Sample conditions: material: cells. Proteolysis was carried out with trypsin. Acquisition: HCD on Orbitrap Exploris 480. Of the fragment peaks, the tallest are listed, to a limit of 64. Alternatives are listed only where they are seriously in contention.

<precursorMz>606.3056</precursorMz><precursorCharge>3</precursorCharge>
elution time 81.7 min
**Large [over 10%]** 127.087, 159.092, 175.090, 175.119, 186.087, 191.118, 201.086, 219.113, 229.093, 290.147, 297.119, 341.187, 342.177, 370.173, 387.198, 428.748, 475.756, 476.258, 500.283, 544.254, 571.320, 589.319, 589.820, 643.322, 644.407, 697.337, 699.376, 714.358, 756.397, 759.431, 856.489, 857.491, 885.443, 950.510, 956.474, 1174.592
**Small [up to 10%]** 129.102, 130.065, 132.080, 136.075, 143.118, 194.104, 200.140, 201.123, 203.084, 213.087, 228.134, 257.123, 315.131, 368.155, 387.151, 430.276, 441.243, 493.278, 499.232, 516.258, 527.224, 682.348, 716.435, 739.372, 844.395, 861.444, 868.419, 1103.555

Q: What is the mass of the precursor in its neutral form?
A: Neutral mass = 3 × (m/z − 1.00728) = 1815.895 Da.

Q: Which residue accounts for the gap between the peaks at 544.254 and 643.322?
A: The observed gap, 99.068, agrees with the residue mass of valine (V), 99.068.

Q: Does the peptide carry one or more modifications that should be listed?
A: The answer is no.

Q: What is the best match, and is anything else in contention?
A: AMNNLVAFAEGQALPDR (99%)

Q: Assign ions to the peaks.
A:
387.198	y3
571.320	y5
756.397	y7
500.283	y4
175.119	y1
885.443	y8
186.087	GQ internal
699.376	y6
956.474	y9
201.086	AE internal
219.113	AF internal
191.118	AF-CO internal
370.173	y3-NH3
544.254	b5
175.090	a2
697.337	b7-NH3
714.358	b7
229.093	NN internal
1174.592	y11
643.322	b6
290.147	y2
342.177	NNL internal
341.187	y6-H2O^2
297.119	EGQ-H2O internal
228.134	NL internal
194.104	y3^2
213.087	PD internal
682.348	y6-NH3
844.395	b8-NH3
861.444	b8
527.224	b5-NH3
1103.555	y10
516.258	a5
739.372	y7-NH3
868.419	y8-NH3
203.084	b2
315.131	EGQ internal
257.123	GQA internal
441.243	NNLV internal
200.140	NL-CO internal
Probably mixed in: KLDHTVAGGAINLSWPDTLGVVR (4+, m/z 605.58): y4 430.276, y6 644.407, y7 759.431, y8 856.489, b10 950.510